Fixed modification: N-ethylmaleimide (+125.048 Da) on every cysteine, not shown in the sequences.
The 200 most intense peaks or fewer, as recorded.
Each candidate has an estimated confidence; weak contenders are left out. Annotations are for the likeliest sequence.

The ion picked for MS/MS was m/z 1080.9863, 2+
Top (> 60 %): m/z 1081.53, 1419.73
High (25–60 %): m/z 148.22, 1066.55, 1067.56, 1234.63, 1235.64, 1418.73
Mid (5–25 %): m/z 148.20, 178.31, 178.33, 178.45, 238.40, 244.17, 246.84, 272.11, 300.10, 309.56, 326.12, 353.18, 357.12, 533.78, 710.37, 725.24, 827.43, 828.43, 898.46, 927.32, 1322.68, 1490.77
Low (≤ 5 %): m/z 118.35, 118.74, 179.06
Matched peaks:
y2 +PK	244.17
y9	827.43
y10 +A	898.46
y12 +PA	1066.55
y12++	533.78
y14 +PA	1234.63
y16 +PS	1418.73
b2 +CA	300.10
b3 +G	357.12
b8	927.32
b6-H2O	725.24
a2	272.11
int. APSP	353.18
y9 13C	828.43
y12 13C	1067.56
Suggested sequence: CAGSCAPSPAPAAGPSPSSAPK - 90%
Mods: only the fixed ones; Molecular formula: C91H141N25O32S2; Calculated mass: 2159.9616 Da; Precursor error: -1.6 ppm; Intensity explained: 40%; Bond coverage: 8 of 21; Precursor neutral mass: 2159.958 Da; Residues whose order the peaks leave open: C1-A2, S4-A6, P7-S8, P9-A10, P11-A12, G14-A20, P21-K22

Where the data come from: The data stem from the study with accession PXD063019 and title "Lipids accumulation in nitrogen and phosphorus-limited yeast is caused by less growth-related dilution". Species in the dataset: Yarrowia lipolytica and Rhodotorula toruloides. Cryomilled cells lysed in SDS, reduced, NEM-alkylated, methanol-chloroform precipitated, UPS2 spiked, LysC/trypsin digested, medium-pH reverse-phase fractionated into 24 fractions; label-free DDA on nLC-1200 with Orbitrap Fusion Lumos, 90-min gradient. The proteins had been digested by trypsin. For these spectra the fragmentation method was HCD.